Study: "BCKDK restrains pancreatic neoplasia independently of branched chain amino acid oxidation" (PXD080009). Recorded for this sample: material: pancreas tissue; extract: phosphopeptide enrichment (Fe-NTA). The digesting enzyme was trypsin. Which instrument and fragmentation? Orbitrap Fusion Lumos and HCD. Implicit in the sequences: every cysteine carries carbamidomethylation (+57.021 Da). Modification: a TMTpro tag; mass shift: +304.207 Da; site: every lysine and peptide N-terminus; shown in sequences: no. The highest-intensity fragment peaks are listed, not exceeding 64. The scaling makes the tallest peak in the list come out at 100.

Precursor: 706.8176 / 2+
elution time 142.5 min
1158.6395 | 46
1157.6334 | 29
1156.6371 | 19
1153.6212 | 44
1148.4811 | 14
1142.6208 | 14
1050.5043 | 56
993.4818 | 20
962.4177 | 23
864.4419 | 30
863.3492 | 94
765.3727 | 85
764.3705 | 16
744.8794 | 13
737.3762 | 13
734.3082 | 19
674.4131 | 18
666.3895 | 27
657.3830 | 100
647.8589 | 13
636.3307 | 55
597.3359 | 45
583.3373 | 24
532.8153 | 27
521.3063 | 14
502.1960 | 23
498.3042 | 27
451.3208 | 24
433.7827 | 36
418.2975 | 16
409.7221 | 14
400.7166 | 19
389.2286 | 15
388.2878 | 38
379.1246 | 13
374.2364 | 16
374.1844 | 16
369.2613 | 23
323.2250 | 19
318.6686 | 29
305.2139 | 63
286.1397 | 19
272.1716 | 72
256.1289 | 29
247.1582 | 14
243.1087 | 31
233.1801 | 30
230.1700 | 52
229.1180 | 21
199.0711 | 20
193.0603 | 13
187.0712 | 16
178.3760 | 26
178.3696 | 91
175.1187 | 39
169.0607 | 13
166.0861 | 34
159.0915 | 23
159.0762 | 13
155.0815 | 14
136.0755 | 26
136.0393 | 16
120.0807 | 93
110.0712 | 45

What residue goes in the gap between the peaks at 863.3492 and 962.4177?
Measured gap 99.0685 versus residue mass 99.0684: a match to valine (V).

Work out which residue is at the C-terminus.
Phenylalanine, i.e. F.

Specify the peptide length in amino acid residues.
9 residues.

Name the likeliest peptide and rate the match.
1) S[Phospho]FDEVEGVF [very strong, 99%]

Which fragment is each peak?
166.09 y1; 734.31 b3; 863.35 b4; 962.42 b5; 1148.48 b7; 521.31 b2-H3PO4; 636.33 b3-H3PO4; 765.37 b4-H3PO4; 864.44 b5-H3PO4; 993.48 b6-H3PO4; 1050.50 b7-H3PO4; 286.14 int(VEG); 120.08 immonium F; 305.21 cleaved tag